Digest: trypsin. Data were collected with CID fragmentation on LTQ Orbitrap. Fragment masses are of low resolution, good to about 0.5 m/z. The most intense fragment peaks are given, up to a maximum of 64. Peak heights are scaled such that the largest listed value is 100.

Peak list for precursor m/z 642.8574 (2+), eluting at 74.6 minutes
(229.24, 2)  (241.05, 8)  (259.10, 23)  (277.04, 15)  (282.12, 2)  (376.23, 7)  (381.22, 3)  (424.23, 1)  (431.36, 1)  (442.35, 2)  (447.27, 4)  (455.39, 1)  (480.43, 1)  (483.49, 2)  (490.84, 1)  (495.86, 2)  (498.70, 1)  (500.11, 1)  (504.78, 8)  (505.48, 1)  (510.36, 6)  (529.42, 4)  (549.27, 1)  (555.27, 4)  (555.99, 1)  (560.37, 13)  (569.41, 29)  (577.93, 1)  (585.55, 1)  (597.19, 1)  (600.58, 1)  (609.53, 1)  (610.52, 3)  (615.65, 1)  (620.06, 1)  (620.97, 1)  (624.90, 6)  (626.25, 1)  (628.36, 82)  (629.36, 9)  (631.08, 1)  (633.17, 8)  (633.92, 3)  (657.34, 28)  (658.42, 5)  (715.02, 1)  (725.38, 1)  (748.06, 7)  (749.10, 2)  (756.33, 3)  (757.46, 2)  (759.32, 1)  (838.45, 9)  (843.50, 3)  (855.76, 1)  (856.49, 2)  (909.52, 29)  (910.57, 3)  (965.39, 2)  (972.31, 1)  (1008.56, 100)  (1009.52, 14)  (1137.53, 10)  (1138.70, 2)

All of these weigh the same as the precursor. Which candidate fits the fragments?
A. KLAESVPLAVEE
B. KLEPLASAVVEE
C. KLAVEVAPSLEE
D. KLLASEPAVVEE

Select A (KLAESVPLAVEE). Series b and y, matched ions: 19 for A, 9 for B, 6 for C and 8 for D.

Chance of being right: 99%
What each peak is:
| m/z | ion |
|---|---|
| 1008.56 | b10+ |
| 628.36 | b6+ |
| 909.52 | b9+ |
| 569.41 | b11++ |
| 657.34 | y6+ |
| 259.10 | y2-H2O+ |
| 277.04 | y2+ |
| 1009.52 | b10+ isotope |
| 560.37 | y5+ |
| 1137.53 | b11+ |
| 838.45 | b8+ |
| 629.36 | b6+ isotope |
| 504.78 | b10++ |
| 376.23 | y3+ |
| 658.42 | y6+ isotope |
| 447.27 | y4+ |
| 529.42 | b5+ |
| 910.57 | b9+ isotope |
| 756.33 | y7+ |
| 843.50 | y8+ |
| 610.52 | b6-H2O+ |
| 442.35 | b4+ |
| 757.46 | y7+ isotope |